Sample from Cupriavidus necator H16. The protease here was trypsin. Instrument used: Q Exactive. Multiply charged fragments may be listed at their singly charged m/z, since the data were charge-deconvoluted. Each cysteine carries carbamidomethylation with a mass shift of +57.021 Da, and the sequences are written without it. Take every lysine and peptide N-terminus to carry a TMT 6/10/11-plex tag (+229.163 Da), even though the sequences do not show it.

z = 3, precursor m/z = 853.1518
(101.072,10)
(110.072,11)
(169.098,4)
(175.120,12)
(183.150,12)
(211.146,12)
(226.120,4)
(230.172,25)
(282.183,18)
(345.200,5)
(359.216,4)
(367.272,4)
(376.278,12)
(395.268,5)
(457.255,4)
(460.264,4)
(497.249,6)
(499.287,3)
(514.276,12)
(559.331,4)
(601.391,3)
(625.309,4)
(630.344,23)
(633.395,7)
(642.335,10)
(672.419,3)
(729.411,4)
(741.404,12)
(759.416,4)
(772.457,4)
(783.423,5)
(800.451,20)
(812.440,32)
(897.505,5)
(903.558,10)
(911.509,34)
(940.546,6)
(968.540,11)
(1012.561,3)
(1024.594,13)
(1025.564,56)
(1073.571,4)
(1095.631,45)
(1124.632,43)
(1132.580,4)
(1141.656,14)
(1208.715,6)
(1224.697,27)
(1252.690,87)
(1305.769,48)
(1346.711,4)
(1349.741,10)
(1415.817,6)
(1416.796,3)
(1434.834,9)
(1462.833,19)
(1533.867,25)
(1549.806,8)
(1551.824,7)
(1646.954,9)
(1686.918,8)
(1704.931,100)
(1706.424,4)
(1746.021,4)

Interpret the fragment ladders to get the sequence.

The precursor ion at m/z 853.1518 carries charge 3+, so its neutral mass is 2556.434 Da.

y ladder, read from the C-terminal end, beginning with water plus a proton (19.018):
y1 175.120: +156.102 = R
y(n) 457.255: +282.135 = an unresolved gap
y(n) 514.276: +57.021 = G
y(n) 642.335: +128.059 = Q
y(n) 741.404: +99.069 = V
y(n) 812.440: +71.036 = A
y(n) 911.509: +99.069 = V
y(n) 1024.594: +113.085 = L/I
y(n) 1095.631: +71.037 = A
y(n) 1208.715: +113.084 = L/I
y(n) 1305.769: +97.054 = P
Remainder from the last y ion to MH+: 1251.67 = an unresolved gap

b ladder as read from the N-terminus, with a proton (1.007) as the base:
b(n) 630.344: +629.337 = an unresolved gap
b(n) 729.411: +99.067 = V
b(n) 800.451: +71.040 = A
b(n) 897.505: +97.054 = P
b(n) 968.540: +71.035 = A
b(n) 1025.564: +57.024 = G
b(n) 1124.632: +99.068 = V
b(n) 1252.690: +128.058 = Q
b(n) 1349.741: +97.051 = P
b(n) 1462.833: +113.092 = L/I
b(n) 1533.867: +71.034 = A
b(n) 1646.954: +113.087 = L/I
b(n) 1746.021: +99.067 = V

These singly charged ions give only part of the sequence: [629.337 Da]VAPAGVQPLALVAVQG[282.135 Da]R. Leu and Ile weigh the same, so both are written L.

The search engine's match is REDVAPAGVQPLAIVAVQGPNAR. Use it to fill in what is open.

The gap of 629.337 is [+229.1629]-RED, calculated 629.334.
The gap of 282.135 is PNA, calculated 282.133.
Peptide mass: 2556.434 Da (calculated).

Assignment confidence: confident, 99%
Annotation: 101.07 Q immonium | 169.10 int(AP) | 175.12 y1+ | 183.15 int(PL-CO) | 211.15 int(PL) | 226.12 int(QP) | 230.17 intact tag | 282.18 int(PLA) | 395.27 int(PLAI) | 457.26 y4+ | 497.25 y5-NH3+ | 514.28 y5+ | 625.31 y6-NH3+ | 630.34 b3+ | 642.34 y6+ | 729.41 b4+ | 741.40 y7+ | 772.46 a5+ | 783.42 b5-NH3+ | 800.45 b5+ | 812.44 y8+ | 897.51 b6+ | 911.51 y9+ | 940.55 a7+ | 968.54 b7+ | 1024.59 y10+ | 1025.56 b8+ | 1095.63 y11+ | 1124.63 b9+ | 1208.72 y12+ | 1224.70 a10+ | 1252.69 b10+ | 1305.77 y13+ | 1349.74 b11+ | 1416.80 y14-NH3+ | 1434.83 a12+ | 1462.83 b12+ | 1533.87 b13+ | 1646.95 b14+ | 1746.02 b15+